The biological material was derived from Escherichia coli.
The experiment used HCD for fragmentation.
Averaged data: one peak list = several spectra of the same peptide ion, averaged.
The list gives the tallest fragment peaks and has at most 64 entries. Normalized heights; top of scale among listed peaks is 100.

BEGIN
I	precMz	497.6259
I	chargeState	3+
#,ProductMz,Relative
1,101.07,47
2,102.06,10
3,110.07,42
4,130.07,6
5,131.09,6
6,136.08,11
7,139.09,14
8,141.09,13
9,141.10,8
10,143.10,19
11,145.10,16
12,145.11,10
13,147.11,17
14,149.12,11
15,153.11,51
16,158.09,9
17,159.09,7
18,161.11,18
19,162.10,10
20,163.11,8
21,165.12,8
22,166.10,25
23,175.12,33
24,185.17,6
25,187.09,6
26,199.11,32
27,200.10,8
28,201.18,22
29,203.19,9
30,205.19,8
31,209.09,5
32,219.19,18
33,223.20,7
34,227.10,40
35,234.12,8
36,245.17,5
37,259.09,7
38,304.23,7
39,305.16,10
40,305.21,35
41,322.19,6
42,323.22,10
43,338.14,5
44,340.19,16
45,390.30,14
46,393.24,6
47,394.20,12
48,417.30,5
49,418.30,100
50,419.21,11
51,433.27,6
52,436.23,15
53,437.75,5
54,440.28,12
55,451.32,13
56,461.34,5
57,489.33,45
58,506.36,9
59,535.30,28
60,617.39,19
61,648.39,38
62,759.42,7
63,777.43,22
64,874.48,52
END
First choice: [iTRAQ8plex]-IAQPELVNFR
Estimated confidence: secure, 99%
Competing matches: nothing close
Formula: C61[13C]7H111N18[15N]O18; Monoisotopic mass: 1489.8560 Da; Intensity explained: 48%; Protein's organism: Escherichia coli; Order taken from the database: none
Fragment ions: imm(Q) at 101.07, imm(E) at 102.06, y1-NH3+ at 158.09, y1+ at 175.12, y2-NH3+ at 305.16, cleaved tag at 305.21, y2+ at 322.19, PEL internal at 340.19, a1+ at 390.30, b1+ at 418.30, y3-NH3+ at 419.21, y3+ at 436.23, y7++ at 437.75, a2+ at 461.34, b2+ at 489.33, y4+ at 535.30, b3+ at 617.39, y5+ at 648.39, y6-H2O+ at 759.42, y6+ at 777.43, y7+ at 874.48